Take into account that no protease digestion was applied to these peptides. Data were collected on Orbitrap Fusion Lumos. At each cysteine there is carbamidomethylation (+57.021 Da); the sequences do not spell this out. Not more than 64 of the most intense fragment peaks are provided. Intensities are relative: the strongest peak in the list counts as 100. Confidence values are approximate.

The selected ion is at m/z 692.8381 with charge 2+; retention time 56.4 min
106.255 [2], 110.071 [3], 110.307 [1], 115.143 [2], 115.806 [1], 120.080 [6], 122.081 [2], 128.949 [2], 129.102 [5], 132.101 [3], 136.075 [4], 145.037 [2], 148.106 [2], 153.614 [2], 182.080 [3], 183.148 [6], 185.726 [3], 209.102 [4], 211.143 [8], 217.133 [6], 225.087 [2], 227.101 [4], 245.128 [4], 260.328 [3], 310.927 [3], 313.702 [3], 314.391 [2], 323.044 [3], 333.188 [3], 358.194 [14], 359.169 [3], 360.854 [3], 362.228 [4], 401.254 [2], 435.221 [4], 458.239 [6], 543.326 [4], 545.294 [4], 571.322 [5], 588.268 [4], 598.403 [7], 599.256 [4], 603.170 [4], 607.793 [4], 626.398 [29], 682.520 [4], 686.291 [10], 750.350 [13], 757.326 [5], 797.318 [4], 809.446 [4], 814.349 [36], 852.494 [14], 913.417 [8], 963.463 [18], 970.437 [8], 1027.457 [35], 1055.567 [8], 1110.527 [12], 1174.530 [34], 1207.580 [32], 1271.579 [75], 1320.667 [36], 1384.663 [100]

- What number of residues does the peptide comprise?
  Residues: 14.

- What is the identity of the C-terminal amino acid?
  That is tyrosine (Y).

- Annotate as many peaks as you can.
  y1 at 182.080; y5 at 599.256; y6 at 686.291; y7 at 757.326; y8 at 814.349; y9 at 913.417; y10 at 970.437; y11 at 1027.457; y12 at 1174.530; y13 at 1271.579; b2 at 211.143; b6 at 571.322; y8-CH4SO at 750.350; y8-NH3 at 797.318; y11-CH4SO at 963.463; y12-CH4SO at 1110.527; y13-CH4SO at 1207.580; a2 at 183.148; a6 at 543.326; p at 1384.663; internal PFGG at 359.169; internal PFGGV at 458.239; F immonium at 120.080; Y immonium at 136.075

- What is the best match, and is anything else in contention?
  LPFGGVGASGM(ox)GRY
Confidence: almost certain, 99%

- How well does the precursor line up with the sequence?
  By calculation the m/z is 692.8375, which means an error of +0.8 ppm.

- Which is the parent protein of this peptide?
  Aldehyde dehydrogenase family 3 member B1 (ALDH3B1, P43353, Homo sapiens), residues 400 to 413.

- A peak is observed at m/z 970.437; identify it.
  Ion y10 is the peak at m/z 970.437: the last 10 residues (GVGASGMGRY), charge 1+.

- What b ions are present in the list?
  b2 and b6.